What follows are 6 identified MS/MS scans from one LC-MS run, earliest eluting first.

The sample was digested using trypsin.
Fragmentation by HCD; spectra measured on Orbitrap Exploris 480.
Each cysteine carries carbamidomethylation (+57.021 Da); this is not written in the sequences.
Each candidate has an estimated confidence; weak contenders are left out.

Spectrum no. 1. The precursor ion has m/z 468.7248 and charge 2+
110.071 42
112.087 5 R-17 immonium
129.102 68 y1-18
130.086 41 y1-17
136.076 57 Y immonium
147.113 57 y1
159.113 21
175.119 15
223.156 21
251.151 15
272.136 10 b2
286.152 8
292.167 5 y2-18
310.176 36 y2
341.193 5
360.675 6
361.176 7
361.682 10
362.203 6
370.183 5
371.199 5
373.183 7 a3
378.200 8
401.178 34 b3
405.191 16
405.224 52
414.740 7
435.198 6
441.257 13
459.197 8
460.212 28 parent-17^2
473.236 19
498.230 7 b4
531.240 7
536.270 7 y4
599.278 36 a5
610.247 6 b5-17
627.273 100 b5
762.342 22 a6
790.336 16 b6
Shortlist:
  RDEPEYK (0.99)
Modifications: none
Theoretical neutral mass: 935.4349 Da
Matched intensity: 64%

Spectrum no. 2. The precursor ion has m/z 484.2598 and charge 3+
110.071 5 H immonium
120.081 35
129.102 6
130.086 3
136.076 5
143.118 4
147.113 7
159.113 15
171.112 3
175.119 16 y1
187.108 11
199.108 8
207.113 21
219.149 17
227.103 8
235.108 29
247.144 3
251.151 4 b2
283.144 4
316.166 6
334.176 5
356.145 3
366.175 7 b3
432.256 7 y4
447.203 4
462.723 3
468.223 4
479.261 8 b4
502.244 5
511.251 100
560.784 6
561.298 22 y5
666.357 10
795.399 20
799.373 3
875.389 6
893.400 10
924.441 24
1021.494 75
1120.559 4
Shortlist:
  LHDIPNTVESAVR (0.90)
Modifications: none
Theoretical neutral mass: 1449.7576 Da
Matched intensity: 13%
Another precursor seems to contribute: VSFVPEEYRAEK/3 at m/z 485.25, with y1 147.113 | b2 187.108 | b3 334.176 | y5 666.357 | y6 795.399 | y7 924.441 | y8 1021.494 | y9 1120.559

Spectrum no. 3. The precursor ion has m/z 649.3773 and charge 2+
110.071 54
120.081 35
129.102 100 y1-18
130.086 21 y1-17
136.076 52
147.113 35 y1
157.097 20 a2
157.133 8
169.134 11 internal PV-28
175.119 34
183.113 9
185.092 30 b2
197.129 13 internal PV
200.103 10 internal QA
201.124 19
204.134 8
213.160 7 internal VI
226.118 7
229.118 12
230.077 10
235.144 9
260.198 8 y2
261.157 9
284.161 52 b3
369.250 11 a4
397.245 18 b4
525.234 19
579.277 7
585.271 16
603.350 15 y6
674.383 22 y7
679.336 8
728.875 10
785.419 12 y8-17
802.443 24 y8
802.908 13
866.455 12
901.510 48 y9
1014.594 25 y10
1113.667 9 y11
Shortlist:
  SPVIVQASQGAIK (0.99)
Modifications: none
Theoretical neutral mass: 1296.7402 Da
Matched intensity: 58%

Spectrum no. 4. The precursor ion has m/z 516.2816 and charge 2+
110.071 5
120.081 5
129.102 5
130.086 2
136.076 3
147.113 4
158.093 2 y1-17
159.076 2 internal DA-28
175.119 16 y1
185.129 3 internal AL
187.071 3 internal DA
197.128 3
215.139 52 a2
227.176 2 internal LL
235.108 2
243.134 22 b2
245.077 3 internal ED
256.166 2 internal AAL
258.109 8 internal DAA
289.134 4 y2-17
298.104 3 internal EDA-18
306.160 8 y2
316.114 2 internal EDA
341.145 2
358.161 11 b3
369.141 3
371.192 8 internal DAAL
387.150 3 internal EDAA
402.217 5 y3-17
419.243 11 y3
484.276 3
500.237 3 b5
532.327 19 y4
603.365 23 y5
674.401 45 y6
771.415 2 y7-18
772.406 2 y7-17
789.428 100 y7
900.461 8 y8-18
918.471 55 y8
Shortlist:
  IEDAALLMR (0.99)
Modifications: none
Theoretical neutral mass: 1030.5481 Da
Matched intensity: 92%

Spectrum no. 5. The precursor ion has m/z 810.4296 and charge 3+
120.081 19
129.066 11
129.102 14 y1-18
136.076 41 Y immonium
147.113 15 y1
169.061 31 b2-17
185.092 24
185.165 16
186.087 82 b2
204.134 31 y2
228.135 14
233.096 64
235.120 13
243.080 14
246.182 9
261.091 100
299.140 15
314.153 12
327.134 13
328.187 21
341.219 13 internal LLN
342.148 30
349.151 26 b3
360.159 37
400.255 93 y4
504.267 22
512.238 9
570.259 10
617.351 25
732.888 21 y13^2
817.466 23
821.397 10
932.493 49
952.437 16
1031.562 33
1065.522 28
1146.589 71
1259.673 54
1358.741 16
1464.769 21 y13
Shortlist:
  GQYYLLNIPHVNMEIMIPVGK (0.90)
Modifications: none
Theoretical neutral mass: 2428.2647 Da
Matched intensity: 33%

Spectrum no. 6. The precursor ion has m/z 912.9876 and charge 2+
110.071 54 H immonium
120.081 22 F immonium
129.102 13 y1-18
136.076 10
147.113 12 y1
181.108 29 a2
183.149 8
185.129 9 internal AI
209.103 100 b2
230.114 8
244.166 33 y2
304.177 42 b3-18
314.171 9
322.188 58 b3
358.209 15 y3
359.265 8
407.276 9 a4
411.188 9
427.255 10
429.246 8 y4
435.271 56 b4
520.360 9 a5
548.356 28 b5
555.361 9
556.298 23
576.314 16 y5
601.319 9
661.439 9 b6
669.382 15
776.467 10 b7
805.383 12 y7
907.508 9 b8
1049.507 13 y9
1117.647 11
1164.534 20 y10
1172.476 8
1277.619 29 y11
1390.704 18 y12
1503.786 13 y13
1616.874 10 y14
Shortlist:
  HAILIIDMLNDFANPK (0.99)
Modifications: none
Theoretical neutral mass: 1823.9604 Da
Matched intensity: 83%